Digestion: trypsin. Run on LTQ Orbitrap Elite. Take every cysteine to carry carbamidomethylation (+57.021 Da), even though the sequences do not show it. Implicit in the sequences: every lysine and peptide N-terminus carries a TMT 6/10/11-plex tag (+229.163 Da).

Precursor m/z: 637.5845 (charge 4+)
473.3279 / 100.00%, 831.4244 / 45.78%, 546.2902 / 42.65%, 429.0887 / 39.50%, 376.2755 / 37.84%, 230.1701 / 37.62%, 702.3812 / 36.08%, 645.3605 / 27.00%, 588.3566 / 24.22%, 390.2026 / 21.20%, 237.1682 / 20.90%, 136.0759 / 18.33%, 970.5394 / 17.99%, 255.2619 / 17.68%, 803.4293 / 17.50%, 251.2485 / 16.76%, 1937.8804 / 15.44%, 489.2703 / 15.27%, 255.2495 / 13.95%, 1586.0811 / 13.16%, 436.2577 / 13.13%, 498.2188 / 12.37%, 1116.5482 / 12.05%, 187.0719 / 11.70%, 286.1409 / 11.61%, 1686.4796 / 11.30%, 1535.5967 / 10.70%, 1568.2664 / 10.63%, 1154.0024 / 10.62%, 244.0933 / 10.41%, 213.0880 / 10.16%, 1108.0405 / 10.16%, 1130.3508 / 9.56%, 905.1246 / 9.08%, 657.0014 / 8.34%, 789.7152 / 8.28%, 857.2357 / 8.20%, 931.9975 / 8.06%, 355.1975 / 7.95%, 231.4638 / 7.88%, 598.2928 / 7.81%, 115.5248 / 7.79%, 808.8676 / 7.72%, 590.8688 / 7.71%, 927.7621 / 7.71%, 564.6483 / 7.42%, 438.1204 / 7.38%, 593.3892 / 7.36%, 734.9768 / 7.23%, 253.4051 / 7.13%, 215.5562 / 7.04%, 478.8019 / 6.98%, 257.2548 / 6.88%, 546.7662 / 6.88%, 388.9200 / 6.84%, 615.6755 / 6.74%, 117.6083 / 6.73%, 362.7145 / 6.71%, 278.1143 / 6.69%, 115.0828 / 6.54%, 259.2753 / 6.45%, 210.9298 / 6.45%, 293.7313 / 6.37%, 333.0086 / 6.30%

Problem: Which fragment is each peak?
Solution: 376.2755 y1, 473.3279 y2, 237.1682 y2++, 588.3566 y3, 970.5394 y7, 390.2026 b1, 489.2703 b2, 546.2902 b3, 645.3605 b4, 702.3812 b5, 831.4244 b6, 1116.5482 b9, 803.4293 a6, 187.0719 internal GE, 213.0880 internal PD, 244.0933 internal DGA, 278.1143 internal YN, 286.1409 internal VGE, 498.2188 internal PDGID, 136.0759 imm(Y), 230.1701 cleaved tag

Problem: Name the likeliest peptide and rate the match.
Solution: CVGVGEIDGAIYNPDGIDPK, secure

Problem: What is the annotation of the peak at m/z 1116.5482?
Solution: m/z 1116.5482 is due to b9, that is, the first 9 residues (CVGVGEIDG), charge 1+.